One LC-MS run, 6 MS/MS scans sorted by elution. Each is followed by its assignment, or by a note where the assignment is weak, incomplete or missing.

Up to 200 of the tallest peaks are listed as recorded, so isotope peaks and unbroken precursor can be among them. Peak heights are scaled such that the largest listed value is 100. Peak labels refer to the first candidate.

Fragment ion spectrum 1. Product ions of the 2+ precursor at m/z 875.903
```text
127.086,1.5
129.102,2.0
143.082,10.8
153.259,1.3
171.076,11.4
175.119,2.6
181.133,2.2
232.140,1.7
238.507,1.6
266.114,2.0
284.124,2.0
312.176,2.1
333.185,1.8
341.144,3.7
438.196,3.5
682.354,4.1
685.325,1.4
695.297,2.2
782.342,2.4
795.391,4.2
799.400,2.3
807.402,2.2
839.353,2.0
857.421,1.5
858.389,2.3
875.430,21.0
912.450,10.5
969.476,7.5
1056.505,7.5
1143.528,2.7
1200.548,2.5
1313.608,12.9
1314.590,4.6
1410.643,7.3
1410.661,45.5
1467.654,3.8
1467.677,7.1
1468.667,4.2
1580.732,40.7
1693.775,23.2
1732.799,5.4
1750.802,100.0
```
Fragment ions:
| m/z | ion |
|---|---|
| 143.082 | a(2) |
| 171.076 | b(2) |
| 175.119 | y(1) |
| 232.140 | y(2) |
| 266.114 | b(3)-H2O |
| 284.124 | b(3) |
| 333.185 | y(3) |
| 341.144 | b(4) |
| 438.196 | b(5) |
| 695.297 | b(8) |
| 782.342 | b(9) |
| 799.400 | y(9) |
| 839.353 | b(10) |
| 912.450 | y(10) |
| 969.476 | y(11) |
| 1056.505 | y(12) |
| 1143.528 | y(13) |
| 1200.548 | y(14) |
| 1313.608 | y(15) |
| 1410.661 | y(16) |
| 1467.677 | y(17) |
| 1580.732 | y(18) |
| 1693.775 | y(19) |
| 1750.802 | precursor |
Interpretation: GP[Oxidation]P[Oxidation]GPP[Oxidation]GSSGP[Oxidation]P[Oxidation]GPAGATGR
Confidence: 55%
Competing matches: GP[Oxidation]P[Oxidation]GPP[Oxidation]GSSGP[Oxidation]PGP[Oxidation]AGATGR [10%]; GP[Oxidation]P[Oxidation]GPP[Oxidation]GSSGPP[Oxidation]GP[Oxidation]AGATGR [10%]
Neutral mass: 1749.791 Da

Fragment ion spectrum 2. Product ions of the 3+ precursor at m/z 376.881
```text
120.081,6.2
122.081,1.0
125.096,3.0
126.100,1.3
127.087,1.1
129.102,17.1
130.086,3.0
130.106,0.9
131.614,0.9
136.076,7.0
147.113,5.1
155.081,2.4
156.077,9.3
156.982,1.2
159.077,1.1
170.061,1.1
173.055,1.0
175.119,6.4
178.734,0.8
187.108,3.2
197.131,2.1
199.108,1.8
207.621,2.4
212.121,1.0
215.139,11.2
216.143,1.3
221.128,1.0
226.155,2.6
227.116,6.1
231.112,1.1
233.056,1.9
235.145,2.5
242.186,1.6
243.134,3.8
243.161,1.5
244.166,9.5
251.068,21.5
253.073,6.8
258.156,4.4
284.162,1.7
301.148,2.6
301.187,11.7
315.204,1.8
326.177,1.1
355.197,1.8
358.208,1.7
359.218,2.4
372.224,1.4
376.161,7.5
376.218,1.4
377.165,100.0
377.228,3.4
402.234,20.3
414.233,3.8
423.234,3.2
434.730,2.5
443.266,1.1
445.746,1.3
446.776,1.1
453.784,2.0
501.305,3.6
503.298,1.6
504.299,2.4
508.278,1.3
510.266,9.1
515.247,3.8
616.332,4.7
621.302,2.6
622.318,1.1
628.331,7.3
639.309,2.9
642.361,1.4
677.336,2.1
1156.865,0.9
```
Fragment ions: nothing assigned
Interpretation: unknown
Neutral mass: 1127.621 Da

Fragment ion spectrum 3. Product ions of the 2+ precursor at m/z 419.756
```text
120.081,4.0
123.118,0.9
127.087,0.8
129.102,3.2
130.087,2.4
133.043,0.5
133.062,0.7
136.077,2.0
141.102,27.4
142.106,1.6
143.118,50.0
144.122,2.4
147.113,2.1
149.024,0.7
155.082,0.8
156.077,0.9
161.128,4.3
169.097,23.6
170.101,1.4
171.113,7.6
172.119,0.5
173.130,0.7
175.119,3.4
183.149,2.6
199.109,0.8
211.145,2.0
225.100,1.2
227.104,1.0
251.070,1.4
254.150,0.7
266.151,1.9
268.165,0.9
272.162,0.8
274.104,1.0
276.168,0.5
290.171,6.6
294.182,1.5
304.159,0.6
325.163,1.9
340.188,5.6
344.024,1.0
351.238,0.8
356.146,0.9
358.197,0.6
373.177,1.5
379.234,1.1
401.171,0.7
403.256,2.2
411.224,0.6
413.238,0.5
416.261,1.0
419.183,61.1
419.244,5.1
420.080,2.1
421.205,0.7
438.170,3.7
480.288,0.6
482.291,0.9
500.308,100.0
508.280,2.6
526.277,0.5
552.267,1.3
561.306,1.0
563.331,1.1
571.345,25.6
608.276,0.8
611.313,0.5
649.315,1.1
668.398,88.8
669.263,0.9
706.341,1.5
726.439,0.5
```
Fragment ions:
| m/z | ion |
|---|---|
| 129.102 | y(1)-H2O |
| 130.087 | y(1)-NH3 |
| 141.102 | PA-CO internal |
| 142.106 | PA-CO internal M+1 |
| 143.118 | a(2) |
| 144.122 | a(2) M+1 |
| 147.113 | y(1) |
| 169.097 | PA internal |
| 170.101 | PA internal M+1 |
| 171.113 | b(2) |
| 183.149 | LP-CO internal |
| 211.145 | LP internal |
| 266.151 | PAP internal |
| 268.165 | b(3) |
| 272.162 | y(2)-H2O |
| 290.171 | y(2) |
| 379.234 | LPAP internal |
| 403.256 | y(3) |
| 500.308 | y(4) |
| 571.345 | y(5) |
| 668.398 | y(6) |
Interpretation: GLPAPIE[Methyl]K
Confidence: 75%
Competing matches: GLPAPIEK[Methyl] [10%]
Neutral mass: 837.497 Da

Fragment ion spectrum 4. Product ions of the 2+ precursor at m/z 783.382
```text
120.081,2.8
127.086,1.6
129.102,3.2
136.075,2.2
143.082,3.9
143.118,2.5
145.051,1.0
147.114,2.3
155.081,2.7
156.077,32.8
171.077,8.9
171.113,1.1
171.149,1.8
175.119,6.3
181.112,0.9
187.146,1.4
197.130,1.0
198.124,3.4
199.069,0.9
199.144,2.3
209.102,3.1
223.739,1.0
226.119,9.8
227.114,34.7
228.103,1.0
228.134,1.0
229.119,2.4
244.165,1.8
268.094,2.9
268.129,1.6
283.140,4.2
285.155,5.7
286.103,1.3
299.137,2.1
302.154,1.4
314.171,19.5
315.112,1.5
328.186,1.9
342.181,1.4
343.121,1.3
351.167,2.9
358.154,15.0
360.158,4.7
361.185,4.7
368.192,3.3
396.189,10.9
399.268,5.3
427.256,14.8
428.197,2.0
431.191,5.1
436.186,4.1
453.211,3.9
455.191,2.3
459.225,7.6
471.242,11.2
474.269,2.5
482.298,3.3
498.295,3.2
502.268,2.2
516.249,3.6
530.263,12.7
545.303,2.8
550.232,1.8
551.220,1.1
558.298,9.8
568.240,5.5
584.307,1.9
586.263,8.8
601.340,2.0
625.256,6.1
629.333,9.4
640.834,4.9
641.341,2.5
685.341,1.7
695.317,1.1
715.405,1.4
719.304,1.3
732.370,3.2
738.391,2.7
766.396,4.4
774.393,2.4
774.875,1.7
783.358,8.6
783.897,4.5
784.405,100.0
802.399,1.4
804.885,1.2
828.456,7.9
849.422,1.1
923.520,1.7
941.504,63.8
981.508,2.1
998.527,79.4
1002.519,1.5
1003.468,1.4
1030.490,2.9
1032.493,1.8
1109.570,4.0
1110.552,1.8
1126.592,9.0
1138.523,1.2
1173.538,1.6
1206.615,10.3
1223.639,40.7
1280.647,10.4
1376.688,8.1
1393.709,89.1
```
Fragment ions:
| m/z | ion |
|---|---|
| 127.086 | GP-CO internal |
| 143.082 | P[Oxidation]G-CO internal |
| 143.118 | GL-CO internal |
| 155.081 | GP internal |
| 171.077 | P[Oxidation]G internal |
| 171.113 | GL internal |
| 175.119 | y(1) |
| 198.124 | PQ-CO internal |
| 226.119 | PQ internal |
| 268.094 | b(3)-H2O |
| 268.129 | P[Oxidation]GP internal |
| 283.140 | GPQ internal |
| 286.103 | b(3) |
| 299.137 | QGP[Oxidation] internal |
| 343.121 | b(4) |
| 361.185 | y(3) |
| 396.189 | P[Oxidation]GPQ internal |
| 453.211 | P[Oxidation]GPQG internal |
| 474.269 | y(4) |
| 545.303 | y(5) |
| 550.232 | b(6)-H2O |
| 551.220 | b(6)-NH3 |
| 568.240 | b(6) |
| 625.256 | b(7) |
| 640.834 | y(13)²⁺ |
| 641.341 | y(13)²⁺ M+1 |
| 715.405 | y(7) |
| 774.875 | precursor-NH3²⁺ |
| 828.456 | y(8) |
| 941.504 | y(9) |
| 981.508 | y(10)-NH3 |
| 998.527 | y(10) |
| 1109.570 | y(11)-NH3 |
| 1126.592 | y(11) |
| 1206.615 | y(12)-NH3 |
| 1223.639 | y(12) |
| 1280.647 | y(13) |
| 1376.688 | y(14)-NH3 |
| 1393.709 | y(14) |
Interpretation: GDP[Oxidation]GPQGP[Oxidation]P[Oxidation]GLALGER
Confidence: 90%
PTMs: oxidation on P3, oxidation on P8 and oxidation on P9
Calculated monoisotopic mass: 1564.7482 Da
Explained intensity: 51%
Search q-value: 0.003
Neutral mass: 1564.749 Da

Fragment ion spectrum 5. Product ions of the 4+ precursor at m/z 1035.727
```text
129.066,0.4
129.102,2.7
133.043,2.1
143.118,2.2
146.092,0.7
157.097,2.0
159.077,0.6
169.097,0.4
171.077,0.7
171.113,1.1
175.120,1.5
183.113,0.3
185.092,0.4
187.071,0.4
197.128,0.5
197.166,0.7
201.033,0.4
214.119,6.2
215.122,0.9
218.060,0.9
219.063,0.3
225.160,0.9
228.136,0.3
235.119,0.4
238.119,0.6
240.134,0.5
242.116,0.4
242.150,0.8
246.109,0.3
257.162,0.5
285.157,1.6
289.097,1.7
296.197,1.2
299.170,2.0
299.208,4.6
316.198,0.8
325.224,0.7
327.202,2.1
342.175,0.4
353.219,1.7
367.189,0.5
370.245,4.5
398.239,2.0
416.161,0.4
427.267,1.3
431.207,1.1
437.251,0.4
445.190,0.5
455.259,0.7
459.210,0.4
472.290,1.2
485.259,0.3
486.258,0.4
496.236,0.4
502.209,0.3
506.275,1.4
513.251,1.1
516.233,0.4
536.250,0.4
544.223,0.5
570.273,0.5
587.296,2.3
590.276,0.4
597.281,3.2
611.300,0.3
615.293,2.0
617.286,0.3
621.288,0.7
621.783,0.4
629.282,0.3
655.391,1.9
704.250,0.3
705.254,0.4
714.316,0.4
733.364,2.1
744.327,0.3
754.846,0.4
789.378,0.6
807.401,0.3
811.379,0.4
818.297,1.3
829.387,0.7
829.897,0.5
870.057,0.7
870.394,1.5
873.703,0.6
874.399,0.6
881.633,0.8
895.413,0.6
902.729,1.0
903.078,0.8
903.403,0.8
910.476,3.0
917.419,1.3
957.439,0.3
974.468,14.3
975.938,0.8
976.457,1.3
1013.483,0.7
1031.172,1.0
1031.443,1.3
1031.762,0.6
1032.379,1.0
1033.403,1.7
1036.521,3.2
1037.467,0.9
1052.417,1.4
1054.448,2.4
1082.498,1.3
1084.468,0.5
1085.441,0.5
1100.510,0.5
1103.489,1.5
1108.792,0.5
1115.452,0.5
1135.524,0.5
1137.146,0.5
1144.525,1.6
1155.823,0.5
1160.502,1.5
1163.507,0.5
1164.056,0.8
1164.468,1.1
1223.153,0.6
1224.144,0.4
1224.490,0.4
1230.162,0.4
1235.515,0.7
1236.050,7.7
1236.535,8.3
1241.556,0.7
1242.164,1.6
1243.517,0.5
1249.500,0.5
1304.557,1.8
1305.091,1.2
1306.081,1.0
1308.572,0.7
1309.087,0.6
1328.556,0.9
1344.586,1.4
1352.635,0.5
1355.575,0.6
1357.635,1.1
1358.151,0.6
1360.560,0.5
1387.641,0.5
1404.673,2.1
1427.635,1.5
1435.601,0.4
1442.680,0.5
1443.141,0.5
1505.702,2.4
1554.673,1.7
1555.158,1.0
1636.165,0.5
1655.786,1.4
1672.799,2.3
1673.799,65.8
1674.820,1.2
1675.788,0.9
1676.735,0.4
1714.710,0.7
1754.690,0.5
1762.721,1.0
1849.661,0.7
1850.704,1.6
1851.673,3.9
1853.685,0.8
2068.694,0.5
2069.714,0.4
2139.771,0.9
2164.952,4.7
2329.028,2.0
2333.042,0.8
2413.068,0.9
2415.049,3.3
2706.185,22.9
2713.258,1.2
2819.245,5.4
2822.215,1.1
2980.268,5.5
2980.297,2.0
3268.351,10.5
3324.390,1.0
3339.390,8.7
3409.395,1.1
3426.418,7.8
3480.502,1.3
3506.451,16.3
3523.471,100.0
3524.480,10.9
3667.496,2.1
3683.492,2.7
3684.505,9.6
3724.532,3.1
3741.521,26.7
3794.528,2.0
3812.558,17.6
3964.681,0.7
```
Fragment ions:
| m/z | ion |
|---|---|
| 129.066 | y(1)-H2O |
| 133.043 | Imm-C(cam) |
| 242.150 | b(2) |
| 917.419 | y(8) |
| 1031.443 | y(9) |
| 1135.524 | b(20)²⁺ |
| 1160.502 | y(10) |
| 1164.056 | b(21)²⁺ |
Interpretation: QLESTEFNKSNLEVVDTSTFGPESNILENAIC[Carbamidomethyl]DVPDQ
Confidence: 60%
Neutral mass: 4138.879 Da

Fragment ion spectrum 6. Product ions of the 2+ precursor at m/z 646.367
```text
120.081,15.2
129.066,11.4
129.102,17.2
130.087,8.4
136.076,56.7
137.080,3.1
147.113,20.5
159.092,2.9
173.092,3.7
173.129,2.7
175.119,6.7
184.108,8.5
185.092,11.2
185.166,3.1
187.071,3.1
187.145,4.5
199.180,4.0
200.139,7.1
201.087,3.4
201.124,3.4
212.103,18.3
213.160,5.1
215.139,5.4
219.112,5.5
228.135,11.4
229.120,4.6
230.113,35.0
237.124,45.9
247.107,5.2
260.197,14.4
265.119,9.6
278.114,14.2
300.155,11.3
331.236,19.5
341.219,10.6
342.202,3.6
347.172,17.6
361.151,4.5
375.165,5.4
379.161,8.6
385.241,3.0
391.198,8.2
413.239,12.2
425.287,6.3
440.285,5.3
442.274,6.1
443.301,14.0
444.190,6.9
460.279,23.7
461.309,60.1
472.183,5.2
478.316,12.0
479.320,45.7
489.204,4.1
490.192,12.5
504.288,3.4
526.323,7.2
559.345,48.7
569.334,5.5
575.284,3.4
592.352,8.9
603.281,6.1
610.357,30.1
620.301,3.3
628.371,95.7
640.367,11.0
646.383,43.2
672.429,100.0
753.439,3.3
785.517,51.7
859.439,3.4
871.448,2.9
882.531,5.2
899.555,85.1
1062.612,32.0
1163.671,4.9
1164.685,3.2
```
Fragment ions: nothing assigned
Interpretation: no reliable match
Neutral mass: 1290.719 Da

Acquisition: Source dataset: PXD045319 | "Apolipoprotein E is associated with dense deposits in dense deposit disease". Derived from Homo sapiens. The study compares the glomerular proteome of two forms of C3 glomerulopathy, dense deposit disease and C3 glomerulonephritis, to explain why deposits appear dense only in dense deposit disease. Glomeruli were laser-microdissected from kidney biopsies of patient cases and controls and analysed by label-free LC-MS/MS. Experimental condition: material: laser-microdissected glomeruli (FFPE kidney biopsy). The protease here was trypsin.